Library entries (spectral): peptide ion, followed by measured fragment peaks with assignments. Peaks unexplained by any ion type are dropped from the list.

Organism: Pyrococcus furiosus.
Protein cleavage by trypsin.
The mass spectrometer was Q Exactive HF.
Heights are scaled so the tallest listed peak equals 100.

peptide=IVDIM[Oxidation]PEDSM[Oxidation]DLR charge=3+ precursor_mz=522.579
```text
> 175.119  20 = y1
> 185.166  56 = a2
> 199.108  26 = internal-PE-CO
> 201.124  31 = internal-DI-CO
> 213.160  26 = b2
> 215.104  2 = internal-VD
> 227.103  21 = internal-PE
> 229.119  22 = internal-DI
> 233.132  2 = internal-IM[Oxidation]-CO
> 245.097  1 = internal-M[Oxidation]P
> 261.128  8 = internal-IM[Oxidation]
> 271.178  2 = y2-NH3
> 288.204  100 = y2
> 328.188  78 = b3
> 342.129  14 = internal-PED
> 376.155  26 = internal-DIM[Oxidation]
> 403.228  10 = y3
> 413.276  19 = a4
> 441.273  17 = b4
> 457.715  3 = y8-CH4SO++
> 475.223  15 = internal-VDIM[Oxidation]
> 486.268  6 = y4-CH4SO
> 489.714  6 = y8++
> 524.307  2 = b5-CH4SO
> 550.264  5 = y4
> 573.300  24 = y5-CH4SO
> 588.307  6 = b5
> 637.298  17 = y5
> 688.327  38 = y6-CH4SO
> 752.325  26 = y6
> 817.368  7 = y7-CH4SO
> 863.353  4 = y7-H2O
> 881.370  4 = y7
> 914.419  37 = y8-CH4SO
> 960.414  3 = y8-H2O
> 978.422  24 = y8
```
Reliability: 99%

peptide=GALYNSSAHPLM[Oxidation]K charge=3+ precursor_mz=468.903
```text
> 130.086  4 = y1-NH3
> 136.076  100 = imm Y
> 147.114  6 = y1
> 230.149  5 = y2-CH4SO
> 294.149  7 = y2
> 440.286  27 = y4-CH4SO
> 500.750  5 = y9++
> 504.285  31 = y4
> 582.279  4 = y10++
> 641.349  6 = y5
> 822.448  6 = y8-CH4SO
> 886.450  6 = y8
> 1000.484  4 = y9
```
Reliability: 99%

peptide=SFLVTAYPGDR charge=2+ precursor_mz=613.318
```text
> 120.081  21 = imm F
> 136.076  23 = imm Y
> 175.119  36 = y1
> 207.113  73 = a2
> 235.107  100 = b2
> 348.193  25 = b3
> 427.194  21 = y4-NH3
> 444.220  21 = y4
> 607.286  18 = y5
> 678.319  21 = y6
> 779.366  69 = y7
> 878.438  25 = y8
> 991.514  4 = y9
```
Reliability: 99%

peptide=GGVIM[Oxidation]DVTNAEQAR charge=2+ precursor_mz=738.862
```text
> 175.118  13 = y1
> 214.119  92 = b3
> 374.218  21 = y3
> 376.155  15 = internal-IM[Oxidation]D
> 503.257  11 = y4
> 688.334  27 = b7
> 789.388  100 = b8
> 888.456  39 = y8
> 1003.476  72 = y9
> 1086.519  64 = y10-CH4SO
```
Reliability: 99%

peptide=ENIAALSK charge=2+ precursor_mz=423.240
```text
> 129.102  40 = y1-H2O
> 130.086  13 = y1-NH3
> 147.113  37 = y1
> 226.082  42 = b2-H2O
> 234.144  100 = y2
> 244.092  29 = b2
> 256.166  23 = internal-IAA
> 339.167  20 = b3-H2O
> 343.199  5 = internal-AALS
> 347.229  39 = y3
> 410.202  9 = b4-H2O
> 418.266  53 = y4
> 489.304  69 = y5
> 602.390  14 = y6
```
Reliability: 99%